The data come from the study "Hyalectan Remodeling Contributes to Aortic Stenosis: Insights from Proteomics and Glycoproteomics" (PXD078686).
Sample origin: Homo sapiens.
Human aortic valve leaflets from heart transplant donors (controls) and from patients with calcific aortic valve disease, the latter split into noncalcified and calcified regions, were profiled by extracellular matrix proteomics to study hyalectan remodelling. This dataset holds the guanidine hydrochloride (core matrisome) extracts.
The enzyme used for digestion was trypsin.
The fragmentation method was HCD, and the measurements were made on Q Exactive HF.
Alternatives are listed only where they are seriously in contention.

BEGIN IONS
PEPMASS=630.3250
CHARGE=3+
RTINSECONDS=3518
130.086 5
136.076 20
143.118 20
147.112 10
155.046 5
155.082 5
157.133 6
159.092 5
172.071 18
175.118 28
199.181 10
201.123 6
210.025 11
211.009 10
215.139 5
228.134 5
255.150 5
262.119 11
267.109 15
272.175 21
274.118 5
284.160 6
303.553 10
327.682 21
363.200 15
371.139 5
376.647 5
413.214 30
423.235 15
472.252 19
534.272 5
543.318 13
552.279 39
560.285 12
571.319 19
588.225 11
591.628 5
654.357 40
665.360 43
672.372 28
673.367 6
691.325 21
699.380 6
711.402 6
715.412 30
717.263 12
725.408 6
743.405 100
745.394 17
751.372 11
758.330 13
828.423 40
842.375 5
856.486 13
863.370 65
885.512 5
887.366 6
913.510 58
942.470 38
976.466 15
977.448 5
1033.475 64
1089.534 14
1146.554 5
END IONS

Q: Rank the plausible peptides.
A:
- RDVTVTAIGIGDMFHEK | very strong

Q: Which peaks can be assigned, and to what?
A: 130.086 (y1-NH3), 147.112 (y1), 201.123 (internal VT), 228.134 (internal GIG), 267.109 (internal HE), 327.682 (b6-H2O^2), 363.200 (b7-H2O^2), 413.214 (y3), 472.252 (b4), 560.285 (y4), 571.319 (b5), 654.357 (b6-H2O), 672.372 (b6), 691.325 (y5), 715.412 (a7), 743.405 (b7), 751.372 (y14-NH3^2), 856.486 (b8), 863.370 (y7), 885.512 (a9), 913.510 (b9), 976.466 (y8), 1033.475 (y9), 1146.554 (y10)

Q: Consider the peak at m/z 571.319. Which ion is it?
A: m/z 571.319, ion b5, the first 5 residues (RDVTV), charge 1+.